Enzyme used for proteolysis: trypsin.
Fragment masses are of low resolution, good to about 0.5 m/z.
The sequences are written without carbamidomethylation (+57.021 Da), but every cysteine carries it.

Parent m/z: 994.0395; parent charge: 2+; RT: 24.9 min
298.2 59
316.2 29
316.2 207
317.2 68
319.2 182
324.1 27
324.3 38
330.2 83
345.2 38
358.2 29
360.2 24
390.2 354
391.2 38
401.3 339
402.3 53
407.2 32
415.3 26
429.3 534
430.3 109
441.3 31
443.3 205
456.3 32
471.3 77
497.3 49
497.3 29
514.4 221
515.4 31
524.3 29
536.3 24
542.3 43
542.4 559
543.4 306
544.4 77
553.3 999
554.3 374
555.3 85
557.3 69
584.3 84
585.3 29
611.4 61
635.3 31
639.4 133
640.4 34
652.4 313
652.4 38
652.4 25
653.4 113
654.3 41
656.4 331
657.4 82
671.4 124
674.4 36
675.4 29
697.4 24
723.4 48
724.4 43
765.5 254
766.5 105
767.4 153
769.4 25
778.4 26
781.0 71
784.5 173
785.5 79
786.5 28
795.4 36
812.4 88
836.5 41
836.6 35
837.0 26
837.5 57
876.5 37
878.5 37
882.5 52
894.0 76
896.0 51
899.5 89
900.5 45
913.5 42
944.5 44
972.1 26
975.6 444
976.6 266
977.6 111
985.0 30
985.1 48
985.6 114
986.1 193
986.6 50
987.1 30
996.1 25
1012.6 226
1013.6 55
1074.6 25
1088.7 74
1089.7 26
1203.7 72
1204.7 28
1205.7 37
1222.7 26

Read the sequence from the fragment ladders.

At charge 2+, a precursor m/z of 994.0395 gives a neutral mass of 1986.064 Da.

y series (read from the C-terminus; start 19.018, water plus a proton):
y? 319.2: +300.2 = a gap that could be H + Y, or N + W
y? 390.2: +71.0 = A
y? 553.3: +163.1 = Y
y? 652.4: +99.1 = V
y? 765.5: +113.1 = L/I
y? 878.5: +113.0 = L/I
y? 975.6: +97.1 = P
y? 1088.7: +113.1 = L/I
y? 1203.7: +115.0 = D
Subtracting the last y ion from MH+: 783.4 = residues left unassigned

The b series is read from the N-terminus and starts from a proton (1.007):
b? 316.2: +315.2 = a gap that could be E + W
b? 429.3: +113.1 = L/I
b? 542.4: +113.1 = L/I
b? 656.4: +114.0 = N
b? 784.5: +128.1 = K/Q
b? 899.5: +115.0 = D
b? 1012.6: +113.1 = L/I
b? 1222.7: +210.1 = a gap that could be L/I + P

Result: [gap 315.2]LLN(K/Q)DLPLLVYA[gap 300.2], incomplete where a mass is shown. Any L could be I.

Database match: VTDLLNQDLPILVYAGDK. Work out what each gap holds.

The gap of 315.2 is VTD, calculated 315.143.
The gap of 300.2 is GDK, calculated 300.143.
Peptide mass: 1986.067 Da (calculated).

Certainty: firm
Labelled peaks: 553.3 y5 | 542.4 b5 | 429.3 b4 | 975.6 y9 | 554.3 y5 M+1 | 390.2 y4 | 401.3 a4 | 656.4 b6 | 652.4 y6 | 976.6 y9 M+1 | 765.5 y7 | 1012.6 b9 | 514.4 a5 | 316.2 b3 | 319.2 y3 | 784.5 b7 | 767.4 b7-NH3 | 639.4 b6-NH3 | 430.3 b4 M+1 | 899.5 b8 | 657.4 b6 M+1 | 785.5 b7 M+1 | 1088.7 y10 | 1203.7 y11 | 298.2 b3-H2O | 1013.6 b9 M+1 | 882.5 b8-NH3 | 900.5 b8 M+1 | 391.2 y4 M+1 | 1205.7 b11-NH3 | 878.5 y8 | 640.4 b6-NH3 M+1 | 635.3 y6-NH3 | 524.3 b5-H2O | 1222.7 b11 | 1089.7 y10 M+1 | 536.3 y5-NH3